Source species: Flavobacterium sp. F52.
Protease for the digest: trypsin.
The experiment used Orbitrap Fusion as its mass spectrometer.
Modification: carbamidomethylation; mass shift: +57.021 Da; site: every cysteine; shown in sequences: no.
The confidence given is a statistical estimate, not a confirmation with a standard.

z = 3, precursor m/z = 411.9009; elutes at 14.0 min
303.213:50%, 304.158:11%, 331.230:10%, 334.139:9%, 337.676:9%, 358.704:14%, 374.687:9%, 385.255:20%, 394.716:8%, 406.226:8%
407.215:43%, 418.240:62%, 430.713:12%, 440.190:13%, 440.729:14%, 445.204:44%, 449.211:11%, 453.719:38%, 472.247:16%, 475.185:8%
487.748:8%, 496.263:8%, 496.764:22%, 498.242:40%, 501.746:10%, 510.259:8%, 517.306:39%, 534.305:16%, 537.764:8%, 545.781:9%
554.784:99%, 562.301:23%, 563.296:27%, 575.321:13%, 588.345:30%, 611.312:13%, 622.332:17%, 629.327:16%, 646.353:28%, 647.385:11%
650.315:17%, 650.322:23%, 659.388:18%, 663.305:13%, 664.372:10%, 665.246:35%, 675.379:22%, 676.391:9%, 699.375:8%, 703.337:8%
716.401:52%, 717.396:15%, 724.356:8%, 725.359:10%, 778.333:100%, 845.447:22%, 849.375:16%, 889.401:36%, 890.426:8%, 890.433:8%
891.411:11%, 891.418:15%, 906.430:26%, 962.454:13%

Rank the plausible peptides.
KIFEGAAVDKR (confidence 99%)

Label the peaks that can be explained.
418.240 y3, 716.401 y7, 303.213 y2, 517.306 y4, 588.345 y5, 646.353 b6, 496.764 y9(2+), 845.447 y8, 659.388 y6, 629.327 b6-NH3, 717.396 b7, 358.704 y7(2+), 575.321 b5, 334.139 int. FEG, 406.226 p-NH3(3+), 487.748 y9-H2O(2+), 699.375 b7-H2O

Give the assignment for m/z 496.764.
m/z 496.764 is assigned as y9(2+), that is, the last 9 residues (FEGAAVDKR), charge 2+.

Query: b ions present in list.
b5, b6 and b7.